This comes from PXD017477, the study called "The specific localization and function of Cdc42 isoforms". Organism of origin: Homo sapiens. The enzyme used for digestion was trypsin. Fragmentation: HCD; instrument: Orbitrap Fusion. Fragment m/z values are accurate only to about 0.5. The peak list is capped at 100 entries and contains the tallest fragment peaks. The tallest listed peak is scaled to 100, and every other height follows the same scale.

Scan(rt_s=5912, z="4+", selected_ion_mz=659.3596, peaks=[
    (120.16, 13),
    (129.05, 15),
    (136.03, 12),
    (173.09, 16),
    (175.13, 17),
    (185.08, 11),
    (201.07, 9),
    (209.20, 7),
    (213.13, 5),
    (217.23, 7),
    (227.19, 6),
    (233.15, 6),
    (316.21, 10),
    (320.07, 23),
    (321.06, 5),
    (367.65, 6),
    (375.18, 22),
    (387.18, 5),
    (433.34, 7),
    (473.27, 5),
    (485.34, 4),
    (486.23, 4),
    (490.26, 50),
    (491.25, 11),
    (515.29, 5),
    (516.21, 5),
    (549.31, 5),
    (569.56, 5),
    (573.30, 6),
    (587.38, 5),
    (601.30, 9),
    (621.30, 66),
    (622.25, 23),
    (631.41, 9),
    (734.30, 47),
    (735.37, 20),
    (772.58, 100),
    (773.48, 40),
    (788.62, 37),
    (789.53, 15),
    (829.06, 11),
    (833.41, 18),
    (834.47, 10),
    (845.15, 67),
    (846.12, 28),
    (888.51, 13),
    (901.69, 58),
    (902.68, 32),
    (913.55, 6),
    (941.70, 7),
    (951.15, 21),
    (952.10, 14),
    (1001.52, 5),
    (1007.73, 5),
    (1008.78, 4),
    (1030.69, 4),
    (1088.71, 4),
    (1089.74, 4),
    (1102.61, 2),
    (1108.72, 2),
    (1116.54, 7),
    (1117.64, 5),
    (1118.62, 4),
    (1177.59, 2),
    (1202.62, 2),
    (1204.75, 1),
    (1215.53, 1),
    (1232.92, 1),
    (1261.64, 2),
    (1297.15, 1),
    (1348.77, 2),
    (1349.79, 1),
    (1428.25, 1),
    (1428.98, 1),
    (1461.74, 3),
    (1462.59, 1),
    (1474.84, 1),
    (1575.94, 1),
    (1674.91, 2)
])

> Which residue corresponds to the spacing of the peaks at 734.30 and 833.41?
The two peaks differ by 99.11; this matches valine (V), residue mass 99.07.

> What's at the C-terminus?
It is arginine (R).

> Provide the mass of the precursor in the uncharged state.
That works out to 2633.409 Da: (m/z − 1.00728) × 4.

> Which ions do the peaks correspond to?
136.03 -> Imm-Y, 175.13 -> y1, 367.65 -> y6++, 375.18 -> y3, 473.27 -> y4-NH3, 490.26 -> y4, 491.25 -> y4 13C, 515.29 -> b9++, 587.38 -> b5, 601.30 -> b15+++, 621.30 -> y5, 622.25 -> y5 13C, 734.30 -> y6, 735.37 -> y6 13C, 788.62 -> b13++, 833.41 -> y7, 834.47 -> y7 13C, 845.15 -> b14++, 901.69 -> b15++, 951.15 -> b16++, 1001.52 -> a9, 1007.73 -> b17++

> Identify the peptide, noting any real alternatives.
KVTEELLTDNRYLLLVLMDAER (99%)

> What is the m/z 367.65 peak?
Identity of m/z 367.65: y6++ - the last 6 residues (LMDAER), charge 2+.

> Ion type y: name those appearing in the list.
y1, y3, y4, y5, y6 and y7.

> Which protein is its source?
Signal recognition particle subunit SRP68 (SRP68, Q9UHB9), residues 112 to 133.

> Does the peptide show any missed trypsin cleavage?
Cleavage was missed after K1 and R11, for a total of 2.